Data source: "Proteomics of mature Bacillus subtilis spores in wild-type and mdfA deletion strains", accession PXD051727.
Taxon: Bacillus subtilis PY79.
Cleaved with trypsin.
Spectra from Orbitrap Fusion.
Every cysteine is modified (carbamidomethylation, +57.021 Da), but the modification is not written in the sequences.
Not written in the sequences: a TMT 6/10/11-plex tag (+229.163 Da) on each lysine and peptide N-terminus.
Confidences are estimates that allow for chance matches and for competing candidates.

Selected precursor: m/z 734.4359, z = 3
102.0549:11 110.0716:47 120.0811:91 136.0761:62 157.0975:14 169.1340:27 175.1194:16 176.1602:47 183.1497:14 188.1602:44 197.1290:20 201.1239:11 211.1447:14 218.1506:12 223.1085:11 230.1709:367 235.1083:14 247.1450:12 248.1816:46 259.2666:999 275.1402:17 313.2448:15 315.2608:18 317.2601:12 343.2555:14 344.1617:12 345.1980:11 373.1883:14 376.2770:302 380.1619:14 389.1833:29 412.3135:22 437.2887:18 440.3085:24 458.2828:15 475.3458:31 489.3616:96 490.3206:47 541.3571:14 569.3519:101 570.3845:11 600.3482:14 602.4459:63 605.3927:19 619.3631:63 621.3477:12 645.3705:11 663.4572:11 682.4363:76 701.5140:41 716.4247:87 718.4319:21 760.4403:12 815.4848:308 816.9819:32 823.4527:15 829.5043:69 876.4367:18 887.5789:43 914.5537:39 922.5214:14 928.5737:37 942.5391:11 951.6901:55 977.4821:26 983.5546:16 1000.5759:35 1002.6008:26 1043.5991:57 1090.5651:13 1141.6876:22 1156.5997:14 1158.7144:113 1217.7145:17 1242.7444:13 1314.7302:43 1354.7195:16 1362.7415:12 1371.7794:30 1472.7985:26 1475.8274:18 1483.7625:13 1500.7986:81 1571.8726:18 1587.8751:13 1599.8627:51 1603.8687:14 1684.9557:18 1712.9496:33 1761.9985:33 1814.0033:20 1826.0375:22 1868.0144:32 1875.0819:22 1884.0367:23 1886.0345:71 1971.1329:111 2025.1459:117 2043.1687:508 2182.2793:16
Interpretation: PLEIFVDRDGEVILK (confident)
Chemical formula: C96[13C]8H171N21[15N]2O28
Theoretical neutral mass: 2200.2873 Da
Precursor error: -0.6 ppm
Bond coverage: 13 of 14
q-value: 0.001
Protein: Stage V sporulation protein T (spoVT, P37554)
Residues: 33-47
Protein's organism: Bacillus subtilis
Measured neutral mass: 2200.286 Da
Explained peaks: 102.05 Imm-E; 120.08 Imm-F; 230.17 whole tag; 376.28 y1; 412.31 a2; 440.31 b2; 489.36 y2; 541.36 a3; 569.35 b3; 602.45 y3; 682.44 b4; 701.51 y4; 760.44 y11^2; 816.98 y12^2; 829.50 b5; 887.58 y6; 928.57 b6; 1002.60 y7; 1043.60 b7; 1141.69 y8-NH3; 1158.71 y8; 1314.73 b9; 1354.72 b10-NH3; 1472.80 a11; 1483.76 b11-NH3; 1500.80 b11; 1571.87 a12; 1599.86 b12; 1684.96 a13; 1712.95 b13; 1762.00 y13; 1826.04 b14; 1875.08 y14